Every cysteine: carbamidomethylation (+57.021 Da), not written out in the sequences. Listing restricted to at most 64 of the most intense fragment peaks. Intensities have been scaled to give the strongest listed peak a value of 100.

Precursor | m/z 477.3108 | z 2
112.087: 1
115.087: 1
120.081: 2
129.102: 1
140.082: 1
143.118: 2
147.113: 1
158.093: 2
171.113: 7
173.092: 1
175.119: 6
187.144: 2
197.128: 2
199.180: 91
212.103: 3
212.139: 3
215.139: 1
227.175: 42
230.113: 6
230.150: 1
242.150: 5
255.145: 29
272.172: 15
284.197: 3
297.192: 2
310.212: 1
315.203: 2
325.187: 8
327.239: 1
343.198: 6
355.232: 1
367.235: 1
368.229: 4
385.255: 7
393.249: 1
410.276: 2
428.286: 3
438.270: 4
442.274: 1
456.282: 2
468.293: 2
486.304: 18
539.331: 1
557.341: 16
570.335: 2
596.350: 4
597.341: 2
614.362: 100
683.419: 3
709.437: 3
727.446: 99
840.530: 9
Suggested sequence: LLLGATLPR - confident
Theoretical neutral mass: 952.6070 Da; Error: +0.1 ppm; Matched intensity: 92%; Cleavages seen: 8 of 8; Residues the ladder does not order: none
Annotation: 175.12 y1, 272.17 y2, 385.26 y3, 486.30 y4, 557.34 y5, 614.36 y6, 727.45 y7, 840.53 y8, 227.18 b2, 158.09 y1-17, 255.15 y2-17, 368.23 y3-17, 468.29 y4-18, 539.33 y5-18, 596.35 y6-18, 597.34 y6-17, 709.44 y7-18, 199.18 a2, 143.12 int. LG-28, 171.11 int. LG, 173.09 int. AT, 187.14 int. TL-28, 197.13 int. TL-18, 212.10 int. GAT-18, 215.14 int. TL, 230.11 int. GAT, 242.15 int. LGA, 284.20 int. LLG, 343.20 int. LGAT, 355.23 int. LLGA, 112.09 immonium R-17

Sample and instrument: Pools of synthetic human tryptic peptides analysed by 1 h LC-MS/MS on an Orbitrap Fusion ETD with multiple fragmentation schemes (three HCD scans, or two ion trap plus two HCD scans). Sample details: run type: standard. Fragmentation by HCD. The peptides are synthetic standards.